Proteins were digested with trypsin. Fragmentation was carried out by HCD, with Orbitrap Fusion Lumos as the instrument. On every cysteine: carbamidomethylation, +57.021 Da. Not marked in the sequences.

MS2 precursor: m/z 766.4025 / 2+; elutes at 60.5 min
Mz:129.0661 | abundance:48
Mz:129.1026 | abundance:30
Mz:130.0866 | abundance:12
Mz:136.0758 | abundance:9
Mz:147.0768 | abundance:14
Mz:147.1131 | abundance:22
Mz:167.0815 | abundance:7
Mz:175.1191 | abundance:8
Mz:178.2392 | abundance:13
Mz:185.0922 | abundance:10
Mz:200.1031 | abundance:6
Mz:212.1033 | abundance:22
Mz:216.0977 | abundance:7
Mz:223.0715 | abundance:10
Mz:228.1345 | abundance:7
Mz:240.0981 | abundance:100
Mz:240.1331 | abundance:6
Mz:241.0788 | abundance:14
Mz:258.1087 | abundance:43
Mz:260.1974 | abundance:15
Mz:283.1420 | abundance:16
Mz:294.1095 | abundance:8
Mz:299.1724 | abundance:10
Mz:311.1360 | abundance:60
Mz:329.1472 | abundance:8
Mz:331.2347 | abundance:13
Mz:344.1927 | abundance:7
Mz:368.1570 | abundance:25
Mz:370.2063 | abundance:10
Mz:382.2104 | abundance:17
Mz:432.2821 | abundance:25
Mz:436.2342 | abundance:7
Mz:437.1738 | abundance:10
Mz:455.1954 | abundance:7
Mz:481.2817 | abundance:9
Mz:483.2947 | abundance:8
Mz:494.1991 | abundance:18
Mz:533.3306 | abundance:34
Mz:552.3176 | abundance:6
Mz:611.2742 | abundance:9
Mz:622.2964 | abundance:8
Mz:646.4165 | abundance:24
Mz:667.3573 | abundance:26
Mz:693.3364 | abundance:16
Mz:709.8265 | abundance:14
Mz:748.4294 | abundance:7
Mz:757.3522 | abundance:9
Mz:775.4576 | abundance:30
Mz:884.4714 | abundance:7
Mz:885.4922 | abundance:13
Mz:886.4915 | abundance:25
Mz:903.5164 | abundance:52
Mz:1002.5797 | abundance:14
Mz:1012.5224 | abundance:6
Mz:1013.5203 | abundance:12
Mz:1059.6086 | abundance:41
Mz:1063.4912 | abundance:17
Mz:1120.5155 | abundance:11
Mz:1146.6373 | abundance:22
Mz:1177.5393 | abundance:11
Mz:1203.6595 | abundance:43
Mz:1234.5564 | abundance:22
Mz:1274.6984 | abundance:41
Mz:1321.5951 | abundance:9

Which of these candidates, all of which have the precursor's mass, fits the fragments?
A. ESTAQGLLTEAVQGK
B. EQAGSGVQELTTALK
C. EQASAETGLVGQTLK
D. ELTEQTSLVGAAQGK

B, i.e. EQAGSGVQELTTALK. The b and y ions that match come to 1 for A, 16 for B, 6 for C and 1 for D.

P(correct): 0.99
Annotated peaks:
147.1131 → y1
260.1974 → y2
331.2347 → y3
432.2821 → y4
533.3306 → y5
646.4165 → y6
775.4576 → y7
903.5164 → y8
1002.5797 → y9
1059.6086 → y10
1146.6373 → y11
1203.6595 → y12
1274.6984 → y13
258.1087 → b2
329.1472 → b3
757.3522 → b8
129.1026 → y1-H2O
130.0866 → y1-NH3
886.4915 → y8-NH3
240.0981 → b2-H2O
311.1360 → b3-H2O
368.1570 → b4-H2O
611.2742 → b7-H2O
129.0661 → int. AG
200.1031 → int. QA
216.0977 → int. AGS
228.1345 → int. VQ
Likely co-fragmented peptide: GGPSGGGPSWAGEFGGR (2+), giving y1 175.1191, b3 212.1033, y4 436.2342, y6 622.2964, y7 693.3364, y10 1063.4912, y11 1120.5155, y12 1177.5393, y13 1234.5564, y14 1321.5951